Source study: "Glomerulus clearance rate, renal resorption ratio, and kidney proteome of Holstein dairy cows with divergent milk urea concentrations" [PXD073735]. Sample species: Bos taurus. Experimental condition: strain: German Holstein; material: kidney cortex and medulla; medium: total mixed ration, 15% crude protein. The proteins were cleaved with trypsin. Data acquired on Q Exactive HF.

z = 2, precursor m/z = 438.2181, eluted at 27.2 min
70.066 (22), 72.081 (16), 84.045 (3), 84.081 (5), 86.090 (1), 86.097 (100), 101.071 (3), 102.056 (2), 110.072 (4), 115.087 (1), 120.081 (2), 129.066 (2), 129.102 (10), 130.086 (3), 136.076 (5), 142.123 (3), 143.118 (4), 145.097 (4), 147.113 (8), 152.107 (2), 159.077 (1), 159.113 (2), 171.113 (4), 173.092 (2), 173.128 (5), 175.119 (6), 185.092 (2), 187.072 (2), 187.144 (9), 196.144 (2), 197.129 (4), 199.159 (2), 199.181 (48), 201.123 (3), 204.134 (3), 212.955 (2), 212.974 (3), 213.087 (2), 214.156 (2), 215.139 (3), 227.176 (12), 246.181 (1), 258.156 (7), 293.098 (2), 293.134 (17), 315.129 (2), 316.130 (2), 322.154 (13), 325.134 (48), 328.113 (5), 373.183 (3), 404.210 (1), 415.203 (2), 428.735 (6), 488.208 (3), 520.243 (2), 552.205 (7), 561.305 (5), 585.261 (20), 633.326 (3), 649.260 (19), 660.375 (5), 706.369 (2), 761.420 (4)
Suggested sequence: LLPDDM[+15.9949]R 0.90
Mods: oxidation on M6
Calculated mass: 874.4219 Da
From protein: Long-chain-fatty-acid--CoA ligase (ACSL5, A0AAA9U1A1)
Precursor neutral mass: 874.422 Da
Fragment annotation: 175.119 y1, 322.154 y2, 552.205 y4, 649.260 y5, 325.134 y5^2, 227.176 b2, 258.156 y2-CH4SO, 373.183 y3-CH4SO, 488.208 y4-CH4SO, 585.261 y5-CH4SO, 293.134 y5-CH4SO^2, 316.130 y5-H2O^2, 199.181 a2, 185.092 internal PD-CO, 213.087 internal PD, 328.113 internal PDD, 70.066 Imm-P, 86.097 Imm-L/I